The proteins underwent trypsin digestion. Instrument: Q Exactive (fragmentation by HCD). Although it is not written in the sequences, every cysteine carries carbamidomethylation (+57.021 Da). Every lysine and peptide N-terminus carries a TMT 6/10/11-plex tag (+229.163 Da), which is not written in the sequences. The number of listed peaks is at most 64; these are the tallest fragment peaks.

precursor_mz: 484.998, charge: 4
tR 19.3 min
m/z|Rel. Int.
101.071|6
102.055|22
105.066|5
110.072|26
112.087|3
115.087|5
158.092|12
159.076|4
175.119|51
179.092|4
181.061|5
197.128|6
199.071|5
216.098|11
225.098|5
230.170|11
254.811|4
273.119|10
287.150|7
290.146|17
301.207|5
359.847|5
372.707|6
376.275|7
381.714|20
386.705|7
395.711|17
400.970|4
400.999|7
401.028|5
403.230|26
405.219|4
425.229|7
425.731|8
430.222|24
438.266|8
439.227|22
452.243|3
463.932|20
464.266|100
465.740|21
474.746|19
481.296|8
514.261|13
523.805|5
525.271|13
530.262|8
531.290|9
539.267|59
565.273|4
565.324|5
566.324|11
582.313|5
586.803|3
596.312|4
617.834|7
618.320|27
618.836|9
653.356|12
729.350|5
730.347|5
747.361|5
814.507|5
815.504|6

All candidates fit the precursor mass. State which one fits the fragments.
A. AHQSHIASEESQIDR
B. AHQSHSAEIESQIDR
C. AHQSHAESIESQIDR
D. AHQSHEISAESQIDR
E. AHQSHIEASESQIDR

B
Compare the matched b and y ions: 11 for A, 15 for B, 13 for C, 11 for D and 11 for E.

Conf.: confident
Fragment assignments: imm. Q at 101.071; imm. E at 102.055; imm. H at 110.072; imm. R-NH3 at 112.087; y1-NH3 at 158.092; int SA at 159.076; y1 at 175.119; int QS at 216.098; int SH at 225.098; cleaved tag at 230.170; y2-NH3 at 273.119; y2 at 290.146; b1 at 301.207; b8^3+ at 359.847; b5-H2O^2+ at 386.705; b5^2+ at 395.711; y3 at 403.230; b6-H2O^2+ at 430.222; b2 at 438.266; b6^2+ at 439.227; b7-H2O^2+ at 465.740; b7^2+ at 474.746; y4-NH3 at 514.261; b8-H2O^2+ at 530.262; y4 at 531.290; b8^2+ at 539.267; y10-H2O^2+ at 565.273; b3 at 566.324; b9-H2O^2+ at 586.803; y5 at 618.320; b4 at 653.356; y6-H2O at 729.350; y6 at 747.361